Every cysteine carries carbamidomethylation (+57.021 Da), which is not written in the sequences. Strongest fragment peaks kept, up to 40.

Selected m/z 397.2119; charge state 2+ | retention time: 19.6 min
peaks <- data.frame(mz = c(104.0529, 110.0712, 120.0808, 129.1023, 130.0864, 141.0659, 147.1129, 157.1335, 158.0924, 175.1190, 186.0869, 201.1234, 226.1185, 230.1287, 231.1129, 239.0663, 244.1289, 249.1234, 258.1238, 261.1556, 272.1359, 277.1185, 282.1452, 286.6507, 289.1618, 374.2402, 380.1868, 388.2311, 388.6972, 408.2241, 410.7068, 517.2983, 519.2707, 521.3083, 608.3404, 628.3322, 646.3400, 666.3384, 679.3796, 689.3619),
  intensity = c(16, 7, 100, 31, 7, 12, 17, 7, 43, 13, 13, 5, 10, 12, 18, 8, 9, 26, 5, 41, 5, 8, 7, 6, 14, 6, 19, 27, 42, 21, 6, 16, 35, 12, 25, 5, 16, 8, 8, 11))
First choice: NASLFNK
Conf.: 99%
Mods: none | Chemical formula: C35H56N10O11 | Calculated monoisotopic mass: 792.4130 Da | Error: -4.7 ppm | Intensity explained: 53% | Backbone bonds with an ion: 6 of 6 | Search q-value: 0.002 | Precursor neutral mass: 792.409 Da | Order not fixed by the main ion series: none
What each peak is:
ion	m/z
y1	147.1129
y2	261.1556
y3	408.2241
y4	521.3083
y5	608.3404
y6	679.3796
b2	186.0869
y1-18	129.1023
y1-17	130.0864
y2-17	244.1289
a2	158.0924
prec-17(2+)	388.6972
int. SL	201.1234
imm(F)	120.0808

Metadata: enzyme=trypsin. Acquisition: HCD on Orbitrap Exploris 480.